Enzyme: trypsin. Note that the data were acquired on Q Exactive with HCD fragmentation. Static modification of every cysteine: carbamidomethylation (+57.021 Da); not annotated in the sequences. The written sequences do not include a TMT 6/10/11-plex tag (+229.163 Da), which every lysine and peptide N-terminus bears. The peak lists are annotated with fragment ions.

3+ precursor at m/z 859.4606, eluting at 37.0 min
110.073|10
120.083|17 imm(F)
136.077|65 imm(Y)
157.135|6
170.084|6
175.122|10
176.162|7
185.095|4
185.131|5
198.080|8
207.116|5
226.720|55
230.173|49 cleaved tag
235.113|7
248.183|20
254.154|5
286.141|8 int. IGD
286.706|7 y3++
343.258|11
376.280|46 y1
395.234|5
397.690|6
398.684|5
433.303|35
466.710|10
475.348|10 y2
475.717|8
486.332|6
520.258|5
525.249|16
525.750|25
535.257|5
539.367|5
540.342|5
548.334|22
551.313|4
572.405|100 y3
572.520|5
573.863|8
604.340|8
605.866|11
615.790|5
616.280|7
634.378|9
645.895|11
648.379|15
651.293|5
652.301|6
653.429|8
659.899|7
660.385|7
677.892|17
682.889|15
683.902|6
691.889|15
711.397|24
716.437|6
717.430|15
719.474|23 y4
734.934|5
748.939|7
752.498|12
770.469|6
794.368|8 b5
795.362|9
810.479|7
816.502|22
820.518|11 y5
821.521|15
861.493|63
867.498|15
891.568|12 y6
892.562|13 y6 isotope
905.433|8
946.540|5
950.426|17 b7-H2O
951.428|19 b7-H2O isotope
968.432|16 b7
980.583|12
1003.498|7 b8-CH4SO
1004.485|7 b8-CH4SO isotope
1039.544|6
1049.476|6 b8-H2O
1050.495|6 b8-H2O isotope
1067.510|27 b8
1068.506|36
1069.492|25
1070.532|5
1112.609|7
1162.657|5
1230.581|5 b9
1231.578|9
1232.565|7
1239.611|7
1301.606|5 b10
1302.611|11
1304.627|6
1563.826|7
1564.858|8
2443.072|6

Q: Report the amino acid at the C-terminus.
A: Lysine [K].

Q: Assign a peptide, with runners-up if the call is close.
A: M(ox)QSSDSSVYAIGDVATFPVK
Conf.: very strong
Close rivals: none close

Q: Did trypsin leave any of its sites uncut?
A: None present.

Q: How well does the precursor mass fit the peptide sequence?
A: Compared with the calculated m/z (859.4488), the error amounts to +13.7 ppm.

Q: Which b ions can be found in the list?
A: b5, b7, b8, b9 and b10.

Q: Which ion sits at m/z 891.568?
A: At m/z 891.568 the ion is y6, which denotes the last 6 residues (ATFPVK), charge 1+.